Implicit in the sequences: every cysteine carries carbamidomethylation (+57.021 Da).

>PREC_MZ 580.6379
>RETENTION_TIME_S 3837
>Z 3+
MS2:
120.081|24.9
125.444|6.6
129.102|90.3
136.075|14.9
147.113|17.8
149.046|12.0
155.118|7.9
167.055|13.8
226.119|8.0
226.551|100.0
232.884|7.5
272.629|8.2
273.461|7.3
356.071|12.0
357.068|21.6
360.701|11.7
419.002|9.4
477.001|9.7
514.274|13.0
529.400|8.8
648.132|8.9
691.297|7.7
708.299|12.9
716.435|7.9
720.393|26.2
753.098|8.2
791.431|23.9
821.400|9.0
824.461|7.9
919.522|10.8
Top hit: KDWYDIKAPSIFEK
ID confidence: probable
Alternatives: none in contention
Modified residues: none
Theoretical neutral mass: 1738.8930 Da
Explained intensity: 46%
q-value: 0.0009
Residues the ladder does not order: K1-D5, P9-E13
Ions assigned: {"imm. F": 120.081, "y1-H2O": 129.102, "imm. Y": 136.075, "y1": 147.113, "b2-H2O": 226.119, "y6^2+": 360.701, "b5": 708.299, "y6": 720.393, "y7": 791.431, "y8": 919.522}

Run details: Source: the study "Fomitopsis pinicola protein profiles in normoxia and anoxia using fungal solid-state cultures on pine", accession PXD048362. This one is from Fomitopsis pinicola. The sample was digested using trypsin. The experiment used Orbitrap Exploris 480 as its mass spectrometer.